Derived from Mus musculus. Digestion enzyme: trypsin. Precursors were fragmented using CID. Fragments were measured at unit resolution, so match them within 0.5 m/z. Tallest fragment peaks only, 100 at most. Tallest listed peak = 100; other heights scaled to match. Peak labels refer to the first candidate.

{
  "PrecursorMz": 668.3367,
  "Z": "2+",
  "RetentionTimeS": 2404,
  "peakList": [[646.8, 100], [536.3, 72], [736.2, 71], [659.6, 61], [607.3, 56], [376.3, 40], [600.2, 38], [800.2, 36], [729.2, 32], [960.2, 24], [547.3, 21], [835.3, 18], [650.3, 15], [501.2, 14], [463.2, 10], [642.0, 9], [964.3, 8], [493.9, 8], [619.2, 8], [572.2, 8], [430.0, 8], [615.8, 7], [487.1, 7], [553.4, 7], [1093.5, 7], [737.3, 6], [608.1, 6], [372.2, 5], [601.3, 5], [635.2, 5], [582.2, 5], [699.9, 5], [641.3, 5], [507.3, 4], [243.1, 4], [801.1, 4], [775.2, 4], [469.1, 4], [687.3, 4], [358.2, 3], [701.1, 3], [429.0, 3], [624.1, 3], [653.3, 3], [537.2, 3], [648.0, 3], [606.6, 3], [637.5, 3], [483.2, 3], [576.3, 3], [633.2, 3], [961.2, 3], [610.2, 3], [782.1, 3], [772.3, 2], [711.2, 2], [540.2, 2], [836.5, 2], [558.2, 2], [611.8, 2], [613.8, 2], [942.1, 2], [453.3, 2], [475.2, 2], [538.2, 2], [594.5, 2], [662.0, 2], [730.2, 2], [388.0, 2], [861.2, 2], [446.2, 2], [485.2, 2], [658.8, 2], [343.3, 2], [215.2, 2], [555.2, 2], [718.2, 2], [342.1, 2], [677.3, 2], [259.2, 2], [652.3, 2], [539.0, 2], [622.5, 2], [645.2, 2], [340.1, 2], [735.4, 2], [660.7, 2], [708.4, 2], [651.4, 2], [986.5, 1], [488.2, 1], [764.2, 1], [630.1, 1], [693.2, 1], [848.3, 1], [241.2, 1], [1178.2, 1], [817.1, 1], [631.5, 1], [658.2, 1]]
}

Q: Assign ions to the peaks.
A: y1 +K(+229.16) 376.3; y2 +C(+57.02) 536.3; y3 +A 607.3; y4 +E 736.2; y5 +V 835.3; y6 +E 964.3; y7 +E 1093.5; y7++ 547.3; b2 +IE 243.1; b3 +E 372.2; b4 +E 501.2; b5 +V 600.2; b6 +E 729.2; b7 +A 800.2; b8 +C(+57.02) 960.2; y1-H2O 358.2; b4-H2O 483.2; b5-H2O 582.2; b6-H2O 711.2; prec-H2O++ 659.6; y2 isotope 537.2; b5 isotope 601.3; y3 isotope 608.1; b6 isotope 730.2; y4 isotope 737.3; b7 isotope 801.1; y5 isotope 836.5; b8 isotope 961.2

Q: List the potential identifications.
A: IEEEVEAC(+57.02)K(+229.16), probability 99%

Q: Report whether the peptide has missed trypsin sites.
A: Zero missed sites.

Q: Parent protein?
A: Microtubule-actin cross-linking factor 1, isoforms 1/2/3/4 (Macf1, Q9QXZ0), residues 1018 to 1026.

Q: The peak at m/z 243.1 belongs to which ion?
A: That peak, m/z 243.1, is b2: the first 2 residues (IE), charge 1+.